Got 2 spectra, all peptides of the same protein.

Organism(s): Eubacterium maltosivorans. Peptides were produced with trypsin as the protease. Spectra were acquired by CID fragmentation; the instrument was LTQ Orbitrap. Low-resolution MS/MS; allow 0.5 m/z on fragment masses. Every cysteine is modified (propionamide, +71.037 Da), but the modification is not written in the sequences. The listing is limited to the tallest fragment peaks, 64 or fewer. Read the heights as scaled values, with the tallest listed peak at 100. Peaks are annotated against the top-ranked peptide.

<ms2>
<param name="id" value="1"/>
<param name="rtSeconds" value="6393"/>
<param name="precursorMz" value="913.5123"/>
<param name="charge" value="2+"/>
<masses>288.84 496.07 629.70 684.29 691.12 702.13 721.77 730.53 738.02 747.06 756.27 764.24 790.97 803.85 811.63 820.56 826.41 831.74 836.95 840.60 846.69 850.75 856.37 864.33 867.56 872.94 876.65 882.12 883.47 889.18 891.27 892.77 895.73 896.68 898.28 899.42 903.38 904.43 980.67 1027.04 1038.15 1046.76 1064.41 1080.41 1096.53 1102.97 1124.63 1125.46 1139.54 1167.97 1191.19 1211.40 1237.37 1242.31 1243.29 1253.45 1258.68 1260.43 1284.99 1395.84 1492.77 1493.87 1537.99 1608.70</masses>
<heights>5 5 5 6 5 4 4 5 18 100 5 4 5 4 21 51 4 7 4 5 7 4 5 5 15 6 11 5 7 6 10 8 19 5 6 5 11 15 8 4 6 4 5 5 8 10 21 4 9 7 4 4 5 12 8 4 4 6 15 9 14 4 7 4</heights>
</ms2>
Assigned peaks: 730.53 is y7, 867.56 is y8 +H, 980.67 is y9 +I, 1124.63 is y11 +GS, 1395.84 is y14 +GTL, 1492.77 is y15 +P, 747.06 is y15^2+, 820.56 is y16^2+ +F, 1096.53 is b11, 1537.99 is b15, 738.02 is y15-H2O^2+, 811.63 is y16-H2O^2+, 684.29 is b7-H2O, 904.43 is p-H2O^2+, 1125.46 is y11 13C, 1493.87 is y15 13C
Candidate: SVFPGTLGSIHLNTIAAK (confidence 0.99)

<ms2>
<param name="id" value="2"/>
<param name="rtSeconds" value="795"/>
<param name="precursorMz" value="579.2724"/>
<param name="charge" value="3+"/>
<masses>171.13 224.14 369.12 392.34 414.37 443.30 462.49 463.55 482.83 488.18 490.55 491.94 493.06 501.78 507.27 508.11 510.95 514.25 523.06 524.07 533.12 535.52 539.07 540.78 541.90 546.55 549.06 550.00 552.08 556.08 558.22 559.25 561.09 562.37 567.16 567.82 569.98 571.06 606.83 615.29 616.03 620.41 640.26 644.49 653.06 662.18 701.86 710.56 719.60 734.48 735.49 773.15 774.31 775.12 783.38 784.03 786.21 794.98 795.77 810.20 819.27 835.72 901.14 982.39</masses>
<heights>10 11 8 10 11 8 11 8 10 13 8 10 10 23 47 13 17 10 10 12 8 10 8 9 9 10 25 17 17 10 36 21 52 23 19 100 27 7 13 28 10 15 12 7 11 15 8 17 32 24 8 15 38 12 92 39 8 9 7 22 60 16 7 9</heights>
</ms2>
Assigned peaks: 392.34 is y3 +ACK, 507.27 is y4 +D, 620.41 is y5 +L, 734.48 is y6 +N, 982.39 is y8 +M[Oxidation]T, 491.94 is y8^2+, 549.06 is y9^2+ +N, 662.18 is y11^2+ +PE, 719.60 is y12^2+ +D, 783.38 is y13^2+ +K, 819.27 is y14^2+ +A, 546.55 is y14^3+, 171.13 is b2 +VA, 414.37 is b4 +KD, 640.26 is b6 +PE, 501.78 is b9^2+ +NM[Oxidation]T, 615.29 is b11^2+ +NL, 508.11 is y4 13C, 735.49 is y6 13C
Candidate: VAKDPENM[Oxidation]TNLDACK (confidence 0.99)

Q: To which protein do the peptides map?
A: 2-methylserine hydroxymethyltransferase (mshmt, A0A4P9CBU7).

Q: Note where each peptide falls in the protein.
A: SVFPGTLGSIHLNTIAAK (250-267), VAKDPENMTNLDACK (384-398).

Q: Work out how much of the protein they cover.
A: The coverage comes to 33 of 418 residues, or 8%.